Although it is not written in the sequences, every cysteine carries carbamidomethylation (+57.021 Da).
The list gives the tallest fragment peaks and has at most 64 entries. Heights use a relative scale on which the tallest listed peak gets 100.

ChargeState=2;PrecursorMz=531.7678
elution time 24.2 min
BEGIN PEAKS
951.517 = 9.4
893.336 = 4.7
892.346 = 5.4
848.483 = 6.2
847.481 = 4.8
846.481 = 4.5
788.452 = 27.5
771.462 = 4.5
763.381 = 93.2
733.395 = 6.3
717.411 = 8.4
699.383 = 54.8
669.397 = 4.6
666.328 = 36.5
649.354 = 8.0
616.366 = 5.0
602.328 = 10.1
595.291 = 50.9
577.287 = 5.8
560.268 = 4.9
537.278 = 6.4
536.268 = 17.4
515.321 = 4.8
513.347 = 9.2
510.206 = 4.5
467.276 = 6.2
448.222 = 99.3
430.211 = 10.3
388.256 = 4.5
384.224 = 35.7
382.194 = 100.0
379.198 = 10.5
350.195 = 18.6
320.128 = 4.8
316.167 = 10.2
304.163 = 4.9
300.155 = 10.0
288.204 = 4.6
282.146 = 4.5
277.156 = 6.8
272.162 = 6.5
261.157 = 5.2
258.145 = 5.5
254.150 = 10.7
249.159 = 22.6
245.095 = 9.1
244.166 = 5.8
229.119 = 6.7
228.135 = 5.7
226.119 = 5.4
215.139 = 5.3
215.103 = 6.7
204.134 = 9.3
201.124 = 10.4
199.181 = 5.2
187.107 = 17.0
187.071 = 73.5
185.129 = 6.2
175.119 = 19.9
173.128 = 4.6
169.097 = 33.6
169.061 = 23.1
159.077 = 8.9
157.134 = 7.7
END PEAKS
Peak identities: y2 = 204.134; y4 = 448.222; y5 = 595.291; y6 = 666.328; y7 = 763.381; y7^2 = 382.194; b2 = 187.071; b3 = 300.155; y2-NH3 = 187.107; y4-CH4SO = 384.224; y4-H2O = 430.211; y6-CH4SO = 602.328; y7-CH4SO = 699.383; y7-CH4SO^2 = 350.195; b2-H2O = 169.061; b3-H2O = 282.146; b4-H2O = 379.198; a2 = 159.077; a3 = 272.162; int PA = 169.097; int PM(+15.99) = 245.095; int PAF = 316.167
Sequence: EGLPAFPM(+15.99)GK (confidence 0.99)
Modified residues: oxidation on M8
Molecular formula: C48H75N11O14S
Share of listed intensity explained: 70%
Measured neutral mass: 1061.521 Da

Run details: Organism: Nicotiana benthamiana. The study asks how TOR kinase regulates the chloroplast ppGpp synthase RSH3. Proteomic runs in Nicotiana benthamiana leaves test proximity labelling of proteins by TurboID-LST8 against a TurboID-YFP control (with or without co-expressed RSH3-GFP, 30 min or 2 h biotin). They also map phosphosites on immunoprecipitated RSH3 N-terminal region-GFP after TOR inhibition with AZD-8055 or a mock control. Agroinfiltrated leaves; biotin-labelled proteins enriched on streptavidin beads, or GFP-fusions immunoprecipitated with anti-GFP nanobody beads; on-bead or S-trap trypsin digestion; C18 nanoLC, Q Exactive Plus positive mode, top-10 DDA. Conditions of this sample: material: leaf; treatment: biotin labelling; time: 2 h; extract: streptavidin enrichment of biotinylated proteins. The digesting enzyme was trypsin. Precursor fragmentation: HCD.